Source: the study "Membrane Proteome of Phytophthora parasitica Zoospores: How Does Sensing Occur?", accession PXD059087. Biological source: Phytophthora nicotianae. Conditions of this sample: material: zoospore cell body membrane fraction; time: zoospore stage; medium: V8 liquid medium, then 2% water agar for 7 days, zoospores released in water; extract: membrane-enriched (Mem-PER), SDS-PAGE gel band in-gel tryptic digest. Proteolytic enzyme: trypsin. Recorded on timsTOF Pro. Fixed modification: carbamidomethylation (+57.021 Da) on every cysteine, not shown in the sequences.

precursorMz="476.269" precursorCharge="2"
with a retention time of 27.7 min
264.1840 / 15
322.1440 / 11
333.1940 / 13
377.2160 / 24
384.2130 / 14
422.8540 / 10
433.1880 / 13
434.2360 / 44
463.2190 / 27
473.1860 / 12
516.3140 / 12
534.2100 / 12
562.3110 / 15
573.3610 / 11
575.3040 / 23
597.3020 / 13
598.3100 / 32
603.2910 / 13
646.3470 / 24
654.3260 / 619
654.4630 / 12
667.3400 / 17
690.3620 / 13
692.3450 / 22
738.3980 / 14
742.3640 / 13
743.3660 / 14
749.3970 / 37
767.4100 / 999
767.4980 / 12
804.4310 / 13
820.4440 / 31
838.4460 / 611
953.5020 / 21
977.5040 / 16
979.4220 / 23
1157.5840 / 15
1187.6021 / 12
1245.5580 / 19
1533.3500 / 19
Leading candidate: LALGYTWK 99%
Formula: C47H70N10O11
Theoretical neutral mass: 950.5226 Da
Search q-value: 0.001
Assignments:
767.4100,y6
654.3260,y5
838.4460,y7
434.2360,y3
749.3970,y6-H2O
820.4440,y7-H2O
384.2130,y6 2+
597.3020,y4
333.1940,y2